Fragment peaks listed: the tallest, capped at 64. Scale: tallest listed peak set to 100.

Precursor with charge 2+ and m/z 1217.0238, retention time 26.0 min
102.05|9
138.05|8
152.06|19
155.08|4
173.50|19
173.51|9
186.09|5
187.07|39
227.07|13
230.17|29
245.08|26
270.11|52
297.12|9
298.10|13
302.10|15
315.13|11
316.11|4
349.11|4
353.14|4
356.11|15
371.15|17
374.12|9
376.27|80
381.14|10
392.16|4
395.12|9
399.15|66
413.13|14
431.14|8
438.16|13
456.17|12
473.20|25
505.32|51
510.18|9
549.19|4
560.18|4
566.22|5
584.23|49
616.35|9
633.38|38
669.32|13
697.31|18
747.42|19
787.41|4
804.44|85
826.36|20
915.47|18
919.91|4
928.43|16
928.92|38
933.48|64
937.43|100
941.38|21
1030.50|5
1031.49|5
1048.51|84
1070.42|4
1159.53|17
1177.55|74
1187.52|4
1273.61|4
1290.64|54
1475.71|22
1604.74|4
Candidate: EDEGEPGDEGQLEDEGNQEK[+229.1629]
Estimated confidence: confident
Chemical formula: C94[13C]4H150N25[15N]O46
Bonds covered: 14 of 19
Fragment assignments:
y15(2+) 937.43
y5 804.44
y7 1048.51
y1 376.27
y8 1177.55
int. EPGD 399.15
y6 933.48
y9 1290.64
int. PGD 270.11
y2 505.32
int. PGDEGQ 584.23
int. EG 187.07
y3 633.38
y15-NH3(2+) 928.92
intact tag 230.17
b2 245.08
y11 1475.71
y4 747.42
y6-H2O 915.47
y8-H2O 1159.53
y15-H2O(2+) 928.43
b3-H2O 356.11
int. DEG 302.10
b4-H2O 413.13
int. EGE-H2O 298.10
b2-H2O 227.07
int. PGDEG 456.17
int. EGQ 315.13
y3-NH3 616.35
int. EGQ-H2O 297.12
a1 102.05
b3 374.12
b4 431.14
y7-NH3 1031.49
int. GQ 186.09
y7-H2O 1030.50
b5 560.18
y9-NH3 1273.61
int. EGE 316.11
int. PG 155.08
y5-NH3 787.41

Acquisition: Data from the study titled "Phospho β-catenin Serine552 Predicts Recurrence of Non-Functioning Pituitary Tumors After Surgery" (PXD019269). The sample derives from Homo sapiens. The sample: material: pituitary tumour tissue; clinical group: non-functioning pituitary tumour; extract: TiO2 phosphopeptide enrichment; tmt channels: non-invasive/non-recurrent (126), invasive (127, 129), recurrent (130); fraction: bRPLC fraction 4. Protease for the digest: trypsin. Acquisition: HCD on LTQ Orbitrap.